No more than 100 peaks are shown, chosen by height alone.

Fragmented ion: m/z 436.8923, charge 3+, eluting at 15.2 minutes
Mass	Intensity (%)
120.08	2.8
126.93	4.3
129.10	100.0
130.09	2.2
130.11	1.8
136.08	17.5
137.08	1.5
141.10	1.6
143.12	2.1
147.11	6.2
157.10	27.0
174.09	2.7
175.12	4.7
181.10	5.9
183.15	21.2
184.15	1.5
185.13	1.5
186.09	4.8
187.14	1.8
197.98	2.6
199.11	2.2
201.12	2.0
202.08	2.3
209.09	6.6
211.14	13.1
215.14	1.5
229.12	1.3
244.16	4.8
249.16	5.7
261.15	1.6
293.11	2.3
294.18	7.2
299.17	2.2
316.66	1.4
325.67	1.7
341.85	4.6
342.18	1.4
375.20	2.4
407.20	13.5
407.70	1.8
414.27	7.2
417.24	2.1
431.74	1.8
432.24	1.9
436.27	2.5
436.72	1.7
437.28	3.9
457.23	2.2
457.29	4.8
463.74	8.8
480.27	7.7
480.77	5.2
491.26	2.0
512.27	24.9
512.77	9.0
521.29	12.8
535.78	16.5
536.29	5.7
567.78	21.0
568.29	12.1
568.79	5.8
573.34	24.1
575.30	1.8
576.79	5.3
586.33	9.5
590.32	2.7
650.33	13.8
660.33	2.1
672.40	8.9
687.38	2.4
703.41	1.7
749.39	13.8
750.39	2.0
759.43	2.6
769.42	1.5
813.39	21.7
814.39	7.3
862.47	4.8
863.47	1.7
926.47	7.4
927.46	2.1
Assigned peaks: 129.10 (a(2)+) | 157.10 (b(2)+) | 512.27 (y(8)++) | 813.39 (y(6)+) | 183.15 (internal-PL-CO) | 567.78 (y(9)-H2O++) | 136.08 (imm. Y) | 650.33 (y(5)+) | 749.39 (y(6)-CH4SO+) | 407.20 (y(6)++) | 211.14 (internal-PL) | 521.29 (y(4)+) | 568.29 (y(9)-H2O++ 13C) | 586.33 (y(5)-CH4SO+) | 512.77 (y(8)++ 13C) | 463.74 (y(7)++) | 480.27 (y(8)-CH4SO++) | 926.47 (y(7)+) | 147.11 (y(1)+) | 568.79 (y(9)-H2O++ 13C2) | 576.79 (y(9)++) | 480.77 (y(8)-CH4SO++ 13C) | 862.47 (y(7)-CH4SO+) | 457.29 (y(4)-CH4SO+) | 341.85 (y(8)+++) | 375.20 (y(6)-CH4SO++) | 293.11 (internal-YE) | 130.09 (y(1)-NH3+) | 750.39 (y(6)-CH4SO+ 13C) | 201.12 (internal-VE-CO) | 432.24 (y(7)-CH4SO++ 13C) | 431.74 (y(7)-CH4SO++) | 407.70 (y(6)++ 13C) | 130.11 (a(2)+ 13C) | 325.67 (y(5)++) | 863.47 (y(7)-CH4SO+ 13C) | 261.15 (y(4)++) | 184.15 (internal-PL-CO 13C) | 137.08 (imm. Y 13C) | 316.66 (y(5)-H2O++) | 342.18 (y(8)+++ 13C) | 229.12 (internal-VE)
Putative IDs: {"GVEPLYEAM(+15.99)RK": "99%"}
Formula: C57H93N15O18S; Mass error: +0.5 ppm; Matched intensity: 71%; Bonds covered: 7 of 10; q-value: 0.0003; Precursor neutral mass: 1307.655 Da

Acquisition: Protein cleavage by trypsin. Method used for fragmentation: HCD.